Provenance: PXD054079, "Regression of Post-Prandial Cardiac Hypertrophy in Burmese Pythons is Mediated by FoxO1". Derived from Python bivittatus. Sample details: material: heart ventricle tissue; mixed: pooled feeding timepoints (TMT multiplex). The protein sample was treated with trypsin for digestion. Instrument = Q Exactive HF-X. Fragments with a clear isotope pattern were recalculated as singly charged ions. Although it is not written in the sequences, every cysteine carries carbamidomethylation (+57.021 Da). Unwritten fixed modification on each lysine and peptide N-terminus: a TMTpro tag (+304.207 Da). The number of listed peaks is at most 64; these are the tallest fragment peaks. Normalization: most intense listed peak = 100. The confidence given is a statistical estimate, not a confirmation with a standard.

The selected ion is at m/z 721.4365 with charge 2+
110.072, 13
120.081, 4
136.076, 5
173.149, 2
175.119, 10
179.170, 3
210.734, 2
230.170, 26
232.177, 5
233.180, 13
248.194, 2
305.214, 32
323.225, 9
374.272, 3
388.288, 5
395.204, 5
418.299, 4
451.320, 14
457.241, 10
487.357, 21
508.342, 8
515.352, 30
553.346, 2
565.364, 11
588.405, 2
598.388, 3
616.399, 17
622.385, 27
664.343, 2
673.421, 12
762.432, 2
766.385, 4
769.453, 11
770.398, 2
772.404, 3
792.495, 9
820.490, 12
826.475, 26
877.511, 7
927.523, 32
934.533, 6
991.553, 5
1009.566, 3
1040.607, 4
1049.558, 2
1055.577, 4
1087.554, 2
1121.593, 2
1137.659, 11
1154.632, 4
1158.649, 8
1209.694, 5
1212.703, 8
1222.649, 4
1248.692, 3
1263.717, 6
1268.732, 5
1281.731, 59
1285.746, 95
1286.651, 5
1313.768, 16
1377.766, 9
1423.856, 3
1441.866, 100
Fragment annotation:
y1+	451.320
y2+	508.342
y3+	565.364
y4+	622.385
y5+	769.453
y6+	826.475
y7+	927.523
y8+	1040.607
b2+	515.352
b3+	616.399
b4+	673.421
b5+	820.490
b6+	877.511
b7+	934.533
b8+	991.553
b3-H2O+	598.388
a1+	374.272
a2+	487.357
a3+	588.405
a5+	792.495
precursor+	1441.866
Imm-F	120.081
intact tag	305.214
Peptide: PITGFGGGK 99%
Mods: only the fixed ones; Calculated monoisotopic mass: 1440.8586 Da; Mass error: -0.1 ppm; Intensity explained: 50%; Bonds covered: 8 of 8; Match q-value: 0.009; From protein: Four and a half LIM domains protein 3 (FHL3, A0A9F5IWJ6); Protein positions: 227-235; Protein's organism: Python bivittatus; Neutral mass: 1440.858 Da